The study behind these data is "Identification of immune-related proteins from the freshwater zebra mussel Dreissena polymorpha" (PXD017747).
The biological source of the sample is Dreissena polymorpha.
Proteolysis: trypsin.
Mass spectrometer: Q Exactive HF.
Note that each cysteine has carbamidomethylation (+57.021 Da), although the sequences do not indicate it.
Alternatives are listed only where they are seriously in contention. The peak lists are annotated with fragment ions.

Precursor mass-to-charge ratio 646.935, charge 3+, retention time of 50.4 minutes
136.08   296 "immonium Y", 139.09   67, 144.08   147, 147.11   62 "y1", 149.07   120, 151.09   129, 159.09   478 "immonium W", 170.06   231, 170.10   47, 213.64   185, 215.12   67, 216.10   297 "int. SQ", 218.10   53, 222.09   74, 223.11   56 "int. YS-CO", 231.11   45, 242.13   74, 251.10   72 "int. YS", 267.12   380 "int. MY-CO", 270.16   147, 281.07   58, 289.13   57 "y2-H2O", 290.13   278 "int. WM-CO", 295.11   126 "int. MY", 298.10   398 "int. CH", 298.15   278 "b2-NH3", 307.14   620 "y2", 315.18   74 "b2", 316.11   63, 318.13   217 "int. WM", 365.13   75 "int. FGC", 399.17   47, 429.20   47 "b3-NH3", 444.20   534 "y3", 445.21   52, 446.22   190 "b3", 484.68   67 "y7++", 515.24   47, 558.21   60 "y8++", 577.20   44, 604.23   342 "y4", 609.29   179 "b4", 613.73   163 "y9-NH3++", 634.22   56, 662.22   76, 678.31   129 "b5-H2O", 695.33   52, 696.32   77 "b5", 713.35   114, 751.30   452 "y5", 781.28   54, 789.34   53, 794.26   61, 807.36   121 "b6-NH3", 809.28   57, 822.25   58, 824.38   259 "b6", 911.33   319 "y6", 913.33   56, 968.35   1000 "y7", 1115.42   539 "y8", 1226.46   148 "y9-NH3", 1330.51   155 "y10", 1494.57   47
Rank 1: KWMYSQFGCFCHCK - 99%
Chemical formula: C86H119N23O21S4; Calculated monoisotopic mass: 1937.7834 Da; Intensity explained: 78%; Residues the ladder does not order: K1-W2